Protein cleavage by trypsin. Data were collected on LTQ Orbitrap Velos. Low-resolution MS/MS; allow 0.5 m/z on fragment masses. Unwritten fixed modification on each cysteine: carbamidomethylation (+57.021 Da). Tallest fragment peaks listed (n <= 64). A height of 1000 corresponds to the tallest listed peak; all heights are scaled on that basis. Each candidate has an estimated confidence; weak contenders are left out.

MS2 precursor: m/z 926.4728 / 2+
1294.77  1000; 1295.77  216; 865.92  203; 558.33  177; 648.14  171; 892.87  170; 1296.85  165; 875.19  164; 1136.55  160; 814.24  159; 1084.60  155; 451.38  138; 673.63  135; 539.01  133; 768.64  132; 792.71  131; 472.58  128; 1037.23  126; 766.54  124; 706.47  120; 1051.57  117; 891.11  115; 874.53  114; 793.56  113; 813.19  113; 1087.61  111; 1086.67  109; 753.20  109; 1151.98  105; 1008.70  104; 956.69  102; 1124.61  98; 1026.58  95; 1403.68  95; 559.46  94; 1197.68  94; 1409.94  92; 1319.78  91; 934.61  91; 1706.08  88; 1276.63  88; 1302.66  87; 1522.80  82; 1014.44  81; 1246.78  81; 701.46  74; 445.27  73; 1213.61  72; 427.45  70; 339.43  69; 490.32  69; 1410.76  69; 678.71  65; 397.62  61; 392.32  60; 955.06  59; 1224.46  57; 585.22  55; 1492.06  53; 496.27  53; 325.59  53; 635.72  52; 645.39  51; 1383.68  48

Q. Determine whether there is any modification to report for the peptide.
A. No.

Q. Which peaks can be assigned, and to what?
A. 451.38: y3, 558.33: b5, 648.14: y10^2+, 753.20: y12-18^2+, 768.64: b7, 792.71: y6, 1084.60: y8, 1197.68: y9, 1294.77: y10, 1295.77: y10 isotope, 1383.68: b12-18, 1409.94: y11, 1410.76: y11 isotope, 1522.80: y12

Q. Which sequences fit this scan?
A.
1. ITDLDPLEYDLLFER [secure, 99%]

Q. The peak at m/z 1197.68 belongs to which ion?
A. m/z 1197.68 = y9; the last 9 residues (LEYDLLFER), charge 1+.

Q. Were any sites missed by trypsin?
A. None.

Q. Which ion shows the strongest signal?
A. m/z 1294.77 is assigned as y10, that is, the last 10 residues (PLEYDLLFER), charge 1+.